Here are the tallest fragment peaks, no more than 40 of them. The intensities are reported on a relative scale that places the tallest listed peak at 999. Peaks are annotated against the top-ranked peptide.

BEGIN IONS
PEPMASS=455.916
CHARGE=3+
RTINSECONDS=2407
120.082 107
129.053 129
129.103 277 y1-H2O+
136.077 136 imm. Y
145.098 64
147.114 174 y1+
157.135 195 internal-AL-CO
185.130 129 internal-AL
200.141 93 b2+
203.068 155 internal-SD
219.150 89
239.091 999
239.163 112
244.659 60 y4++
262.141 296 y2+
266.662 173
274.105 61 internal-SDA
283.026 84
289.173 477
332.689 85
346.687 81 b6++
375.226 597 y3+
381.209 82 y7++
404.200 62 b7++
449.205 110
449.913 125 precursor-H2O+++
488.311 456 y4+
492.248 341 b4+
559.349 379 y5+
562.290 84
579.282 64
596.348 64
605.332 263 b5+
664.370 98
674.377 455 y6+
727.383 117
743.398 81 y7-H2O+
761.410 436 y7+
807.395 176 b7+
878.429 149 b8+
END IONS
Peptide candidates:
- AKEYLSDALLDK [0.99]
Elemental formula: C61H100N14O21
Monoisotopic mass: 1364.7187 Da
Matched intensity: 65%
Cleavages seen: 9 of 11
Taxon: Homo sapiens
Neutral mass: 1364.726 Da
Order taken from the database: A1-K2, E3-Y4

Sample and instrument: The origin of the sample is Homo sapiens. The digesting enzyme was trypsin. The technique used to fragment the peptides was HCD.